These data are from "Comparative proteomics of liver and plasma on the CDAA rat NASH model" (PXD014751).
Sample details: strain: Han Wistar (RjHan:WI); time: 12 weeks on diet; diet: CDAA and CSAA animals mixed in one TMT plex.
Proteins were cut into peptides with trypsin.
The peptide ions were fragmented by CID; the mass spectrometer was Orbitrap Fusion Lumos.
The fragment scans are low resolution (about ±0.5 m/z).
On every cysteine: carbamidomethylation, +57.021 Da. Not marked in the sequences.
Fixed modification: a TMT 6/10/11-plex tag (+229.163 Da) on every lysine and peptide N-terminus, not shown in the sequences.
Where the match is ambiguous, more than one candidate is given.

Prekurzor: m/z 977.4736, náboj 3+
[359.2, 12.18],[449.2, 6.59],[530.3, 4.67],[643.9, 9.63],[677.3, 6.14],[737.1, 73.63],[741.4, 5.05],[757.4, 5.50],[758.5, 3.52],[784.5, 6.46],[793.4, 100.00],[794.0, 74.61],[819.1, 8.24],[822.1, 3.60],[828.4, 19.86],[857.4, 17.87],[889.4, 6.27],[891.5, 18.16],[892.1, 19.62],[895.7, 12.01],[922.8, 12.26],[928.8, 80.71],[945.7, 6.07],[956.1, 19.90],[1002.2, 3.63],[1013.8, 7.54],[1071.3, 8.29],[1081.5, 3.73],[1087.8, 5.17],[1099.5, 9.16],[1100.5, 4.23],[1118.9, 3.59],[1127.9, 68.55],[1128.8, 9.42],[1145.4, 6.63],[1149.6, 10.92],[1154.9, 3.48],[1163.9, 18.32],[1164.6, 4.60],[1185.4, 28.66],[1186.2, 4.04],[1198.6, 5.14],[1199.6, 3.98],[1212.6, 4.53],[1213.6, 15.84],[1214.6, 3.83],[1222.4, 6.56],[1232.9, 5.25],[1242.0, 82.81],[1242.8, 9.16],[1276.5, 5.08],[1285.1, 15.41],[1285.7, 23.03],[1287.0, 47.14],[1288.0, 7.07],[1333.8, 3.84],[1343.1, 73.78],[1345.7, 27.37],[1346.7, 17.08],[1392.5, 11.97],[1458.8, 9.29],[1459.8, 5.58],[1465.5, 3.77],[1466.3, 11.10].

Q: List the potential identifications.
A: EPWDGKDGELPVEDDIDLSDVE
Certainty: 0.99

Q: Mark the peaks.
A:
359.2 b(1)
449.2 y(4)
643.9 b(7)^2+
677.3 y(6)
737.1 b(9)^2+
757.4 b(4)
758.5 b(4) 13C
793.4 b(10)^2+
891.5 b(12)^2+
956.1 b(13)^2+
1013.8 b(14)^2+
1071.3 b(15)^2+
1087.8 y(18)^2+
1127.9 b(16)^2+
1145.4 y(19)^2+
1149.6 y(10)
1185.4 b(17)^2+
1242.0 b(18)^2+
1285.1 b(19)^2+
1287.0 y(21)^2+
1333.8 b(20)-H2O^2+
1343.1 b(20)^2+
1345.7 y(12)
1346.7 y(12) 13C
1392.5 b(21)^2+
1458.8 y(13)
1459.8 y(13) 13C

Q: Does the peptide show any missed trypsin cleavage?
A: 1, after K6.

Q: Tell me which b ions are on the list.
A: b1, b4, b7, b9, b10, b12, b13, b14, b15, b16, b17, b18, b19, b20 and b21.